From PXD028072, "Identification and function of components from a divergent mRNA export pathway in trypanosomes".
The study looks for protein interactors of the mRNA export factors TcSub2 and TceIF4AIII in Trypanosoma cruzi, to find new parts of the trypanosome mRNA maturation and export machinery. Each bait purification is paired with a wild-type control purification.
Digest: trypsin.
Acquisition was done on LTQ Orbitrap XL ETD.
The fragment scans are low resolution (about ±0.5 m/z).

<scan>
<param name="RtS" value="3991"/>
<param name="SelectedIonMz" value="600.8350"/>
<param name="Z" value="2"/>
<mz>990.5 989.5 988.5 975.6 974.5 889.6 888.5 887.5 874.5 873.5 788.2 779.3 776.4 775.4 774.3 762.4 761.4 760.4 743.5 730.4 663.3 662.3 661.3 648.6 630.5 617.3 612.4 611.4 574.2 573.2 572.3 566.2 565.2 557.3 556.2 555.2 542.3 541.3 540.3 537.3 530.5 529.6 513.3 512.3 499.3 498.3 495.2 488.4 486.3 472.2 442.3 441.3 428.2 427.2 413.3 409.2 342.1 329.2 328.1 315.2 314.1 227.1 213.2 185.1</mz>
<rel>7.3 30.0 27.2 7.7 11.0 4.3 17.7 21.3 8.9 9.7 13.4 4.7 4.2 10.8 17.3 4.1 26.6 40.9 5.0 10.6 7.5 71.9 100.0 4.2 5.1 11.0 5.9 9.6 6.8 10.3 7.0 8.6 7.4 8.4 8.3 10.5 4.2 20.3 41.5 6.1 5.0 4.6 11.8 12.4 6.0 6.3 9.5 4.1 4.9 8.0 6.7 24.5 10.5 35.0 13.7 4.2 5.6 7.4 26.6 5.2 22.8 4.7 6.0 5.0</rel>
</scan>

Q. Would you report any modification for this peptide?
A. None.

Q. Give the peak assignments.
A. y2 at 227.1; y3 at 314.1; y4 at 427.2; y6 at 661.3; y7 at 760.4; y8 at 873.5; y9 at 988.5; y9++ at 495.2; b2 at 213.2; b3 at 328.1; b4 at 441.3; b5 at 540.3; b6 at 611.4; b7 at 774.3; b8 at 887.5; b9 at 974.5; y4-H2O at 409.2; y5-H2O at 572.3; a2 at 185.1; a4 at 413.3; a5 at 512.3; y4 13C at 428.2; b4 13C at 442.3; b7 13C at 775.4; b9 13C at 975.6

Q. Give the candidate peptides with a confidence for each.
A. VLDLVAYISAH
Match confidence: 99%

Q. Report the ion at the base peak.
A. That's y6 at m/z 661.3, in other words the last 6 residues (AYISAH), charge 1+.